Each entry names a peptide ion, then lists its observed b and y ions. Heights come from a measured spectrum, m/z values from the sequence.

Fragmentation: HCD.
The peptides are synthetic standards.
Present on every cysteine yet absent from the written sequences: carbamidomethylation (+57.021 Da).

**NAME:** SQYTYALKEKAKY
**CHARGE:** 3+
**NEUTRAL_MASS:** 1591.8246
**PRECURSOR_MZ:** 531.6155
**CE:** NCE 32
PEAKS
182.081; I=46 y1
216.098; I=80 b2
310.176; I=30 y2
379.161; I=6 b3
381.213; I=10 y3
383.727; I=4 y6²⁺
440.269; I=5 y7²⁺
475.787; I=16 y8²⁺
509.308; I=7 y4
557.319; I=36 y9²⁺
607.843; I=50 y10²⁺
638.351; I=11 y5
689.374; I=100 y11²⁺
706.383; I=7 b12²⁺
753.404; I=2 y12²⁺
766.446; I=19 y6
879.530; I=10 y7
950.567; I=12 y8
1113.630; I=6 y9
//

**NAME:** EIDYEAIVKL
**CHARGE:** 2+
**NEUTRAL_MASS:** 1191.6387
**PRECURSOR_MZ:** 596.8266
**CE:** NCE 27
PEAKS
132.102; I=12 y1
243.134; I=19 b2
260.197; I=72 y2
358.161; I=6 b3
359.265; I=29 y3
418.250; I=7 y7²⁺
472.349; I=20 y4
543.386; I=44 y5
672.429; I=50 y6
721.304; I=9 b6
835.492; I=41 y7
950.519; I=100 y8
1063.603; I=4 y9
//

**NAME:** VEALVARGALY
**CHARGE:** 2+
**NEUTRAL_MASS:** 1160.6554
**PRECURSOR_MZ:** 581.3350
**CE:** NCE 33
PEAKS
182.081; I=19 y1
229.118; I=69 b2
295.165; I=8 y2
300.155; I=44 b3
413.239; I=9 b4
579.325; I=7 y5
650.362; I=47 y6
739.446; I=3 b7
749.430; I=66 y7
796.468; I=3 b8
862.515; I=39 y8
867.505; I=21 b9
933.552; I=100 y9
980.589; I=13 b10
1062.594; I=14 y10
//

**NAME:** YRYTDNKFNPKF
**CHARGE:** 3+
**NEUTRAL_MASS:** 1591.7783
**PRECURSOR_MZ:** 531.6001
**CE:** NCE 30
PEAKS
166.086; I=50 y1
294.181; I=12 y2
320.172; I=13 b2
350.158; I=3 b5²⁺
390.724; I=7 y6²⁺
391.234; I=44 y3
447.745; I=38 y7²⁺
471.227; I=18 b7²⁺
483.235; I=21 b3
505.277; I=16 y4
544.762; I=20 b8²⁺
584.283; I=15 b4
601.783; I=49 b9²⁺
637.314; I=3 y10²⁺
650.309; I=28 b10²⁺
652.345; I=34 y5
699.310; I=100 b5
714.357; I=30 b11²⁺
715.365; I=15 y11²⁺
780.440; I=4 y6
813.353; I=31 b6
941.448; I=9 b7
1202.559; I=11 b9
//

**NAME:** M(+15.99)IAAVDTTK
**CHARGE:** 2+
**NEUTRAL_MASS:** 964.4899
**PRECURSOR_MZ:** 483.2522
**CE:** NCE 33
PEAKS
147.113; I=22 y1
248.160; I=23 y2
261.127; I=21 b2
332.164; I=22 b3
349.208; I=36 y3
403.201; I=3 b4
464.235; I=37 y4
563.304; I=26 y5
634.341; I=41 y6
705.378; I=100 y7
818.462; I=10 y8
//

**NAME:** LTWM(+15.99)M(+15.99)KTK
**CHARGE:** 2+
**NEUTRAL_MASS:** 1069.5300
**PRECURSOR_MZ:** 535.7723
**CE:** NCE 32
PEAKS
147.113; I=29 y1
215.139; I=53 b2
248.160; I=18 y2
335.667; I=4 y5²⁺
376.255; I=10 y3
401.218; I=3 b3
428.706; I=78 y6²⁺
479.230; I=100 y7²⁺
523.291; I=24 y4
548.254; I=4 b4
670.326; I=50 y5
823.384; I=2 b6
856.406; I=82 y6
957.453; I=30 y7
//